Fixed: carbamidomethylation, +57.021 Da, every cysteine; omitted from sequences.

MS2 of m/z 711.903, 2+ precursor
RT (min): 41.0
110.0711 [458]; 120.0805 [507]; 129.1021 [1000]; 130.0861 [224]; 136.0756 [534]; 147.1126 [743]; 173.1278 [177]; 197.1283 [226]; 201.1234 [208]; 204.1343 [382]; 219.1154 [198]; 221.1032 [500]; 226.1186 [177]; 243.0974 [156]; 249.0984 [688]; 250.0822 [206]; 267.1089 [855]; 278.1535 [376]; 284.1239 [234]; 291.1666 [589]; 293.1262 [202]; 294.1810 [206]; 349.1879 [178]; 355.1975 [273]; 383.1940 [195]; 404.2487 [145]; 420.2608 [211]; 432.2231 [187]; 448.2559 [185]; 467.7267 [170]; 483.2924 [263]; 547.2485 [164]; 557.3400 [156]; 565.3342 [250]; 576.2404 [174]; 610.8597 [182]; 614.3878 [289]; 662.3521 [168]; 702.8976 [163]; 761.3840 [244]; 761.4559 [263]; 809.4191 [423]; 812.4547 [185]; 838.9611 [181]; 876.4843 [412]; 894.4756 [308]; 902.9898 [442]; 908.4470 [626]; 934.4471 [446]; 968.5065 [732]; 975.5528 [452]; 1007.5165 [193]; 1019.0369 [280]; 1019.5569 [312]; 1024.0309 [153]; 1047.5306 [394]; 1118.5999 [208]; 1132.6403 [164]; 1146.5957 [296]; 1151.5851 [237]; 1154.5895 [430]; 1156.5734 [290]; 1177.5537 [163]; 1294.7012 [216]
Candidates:
1. KGYVVDFPLISGK (prob. 0.99)
Cleavages seen: 10 of 12; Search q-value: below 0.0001; Observed mass: 1421.791 Da; Order taken from the database: G2-Y3, P8-L9
Peaks accounted for:
110.0711 [458] (none); 120.0805 [507] (imm F); 129.1021 [1000] (y1-18); 130.0861 [224] (y1-17); 136.0756 [534] (imm Y); 147.1126 [743] (y1); 173.1278 [177] (none); 197.1283 [226] (none); 201.1234 [208] (none); 204.1343 [382] (y2); 219.1154 [198] (none); 221.1032 [500] (none); 226.1186 [177] (none); 243.0974 [156] (none); 249.0984 [688] (none); 250.0822 [206] (none); 267.1089 [855] (none); 278.1535 [376] (none); 284.1239 [234] (none); 291.1666 [589] (y3); 293.1262 [202] (none); 294.1810 [206] (none); 349.1879 [178] (b3); 355.1975 [273] (none); 383.1940 [195] (none); 404.2487 [145] (y4); 420.2608 [211] (a4); 432.2231 [187] (none); 448.2559 [185] (b4); 467.7267 [170] (none); 483.2924 [263] (none); 547.2485 [164] (none); 557.3400 [156] (none); 565.3342 [250] (none); 576.2404 [174] (none); 610.8597 [182] (none); 614.3878 [289] (y6); 662.3521 [168] (b6); 702.8976 [163] (prec-18^2); 761.3840 [244] (none); 761.4559 [263] (y7); 809.4191 [423] (b7); 812.4547 [185] (none); 838.9611 [181] (none); 876.4843 [412] (y8); 894.4756 [308] (none); 902.9898 [442] (none); 908.4470 [626] (none); 934.4471 [446] (none); 968.5065 [732] (none); 975.5528 [452] (y9); 1007.5165 [193] (none); 1019.0369 [280] (none); 1019.5569 [312] (b9); 1024.0309 [153] (none); 1047.5306 [394] (none); 1118.5999 [208] (none); 1132.6403 [164] (b10); 1146.5957 [296] (none); 1151.5851 [237] (none); 1154.5895 [430] (none); 1156.5734 [290] (none); 1177.5537 [163] (none); 1294.7012 [216] (y12)
Likely also present: EAAGSVFTLDAEGR (2+), giving y4 = 432.2231; y5 = 547.2485; y7 = 761.3840; y8 = 908.4470; y9 = 1007.5165

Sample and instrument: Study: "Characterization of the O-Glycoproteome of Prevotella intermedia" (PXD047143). Sample: Prevotella intermedia ATCC 25611 = DSM 20706. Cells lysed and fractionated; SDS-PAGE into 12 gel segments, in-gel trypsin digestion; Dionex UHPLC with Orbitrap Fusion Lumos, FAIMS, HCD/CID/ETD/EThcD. Sample details: strain: ATCC 25611. Protease for the digest: trypsin. The mass spectrometer was Orbitrap Fusion Lumos.